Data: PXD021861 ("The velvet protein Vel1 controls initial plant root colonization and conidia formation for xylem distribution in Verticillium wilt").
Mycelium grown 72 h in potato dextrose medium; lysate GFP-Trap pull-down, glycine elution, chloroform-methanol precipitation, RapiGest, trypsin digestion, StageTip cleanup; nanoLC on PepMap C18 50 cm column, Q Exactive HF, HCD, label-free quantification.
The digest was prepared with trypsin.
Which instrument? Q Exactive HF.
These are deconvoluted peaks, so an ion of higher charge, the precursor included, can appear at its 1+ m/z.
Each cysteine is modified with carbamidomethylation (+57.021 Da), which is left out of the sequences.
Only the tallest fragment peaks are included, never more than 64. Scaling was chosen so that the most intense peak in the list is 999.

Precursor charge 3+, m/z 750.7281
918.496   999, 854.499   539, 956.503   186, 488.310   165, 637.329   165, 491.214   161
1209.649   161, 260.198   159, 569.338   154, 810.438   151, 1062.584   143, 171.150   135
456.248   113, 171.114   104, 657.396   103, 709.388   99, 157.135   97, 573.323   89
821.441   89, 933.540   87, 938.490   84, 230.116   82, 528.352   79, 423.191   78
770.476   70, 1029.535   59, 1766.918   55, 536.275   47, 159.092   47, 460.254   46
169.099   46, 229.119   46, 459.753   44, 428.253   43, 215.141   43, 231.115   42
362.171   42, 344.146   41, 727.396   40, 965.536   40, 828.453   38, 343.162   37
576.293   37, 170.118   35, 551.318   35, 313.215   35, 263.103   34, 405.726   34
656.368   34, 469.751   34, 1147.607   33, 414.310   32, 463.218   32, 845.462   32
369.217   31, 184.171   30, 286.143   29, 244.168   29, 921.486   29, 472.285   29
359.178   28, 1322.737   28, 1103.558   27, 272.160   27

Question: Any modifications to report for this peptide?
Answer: Yes, the peptide has oxidation on M19.

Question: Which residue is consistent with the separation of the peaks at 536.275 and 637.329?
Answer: Gap of 101.054 observed, consistent with residue mass 101.048 for threonine (T).

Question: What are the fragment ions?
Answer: int(PA) (169.10); int(GL) (171.11); int(LT) (215.14); int(TQ) (230.12); int(TGL) (272.16); b3 (286.14); b4 (343.16); int(PTGL) (369.22); y3 (423.19); a5 (428.25); b5 (456.25); y8(2+) (459.75); y8(2+) isotope (460.25); y4 (536.28); b6-H2O (551.32); b6 (569.34); y5-CH4SO (573.32); y5 (637.33); b7 (656.37); b8-H2O (709.39); b8 (727.40); b9-H2O (810.44); y7 (821.44); b9 (828.45); y8-CH4SO (854.50); y8 (918.50); b10-H2O (938.49); b10 (956.50); y9-NH3 (1029.54); b11 (1103.56); y10 (1147.61)

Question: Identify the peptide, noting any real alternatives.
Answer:
* SPTGLLSATQFTQPALTLM[Oxidation]EK 0.99

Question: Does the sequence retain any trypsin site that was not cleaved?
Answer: None present.

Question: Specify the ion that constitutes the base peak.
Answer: The ion at m/z 918.496 is y8, corresponding to the last 8 residues (PALTLMEK), charge 1+.

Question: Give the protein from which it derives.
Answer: Fatty acid synthase subunit beta (VDGE_00631, A0A444S966), residues 1850 to 1870; number of other genes with the same peptide: 1.

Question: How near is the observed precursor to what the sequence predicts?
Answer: Error in ppm: +0.5 (calculated m/z 750.7277).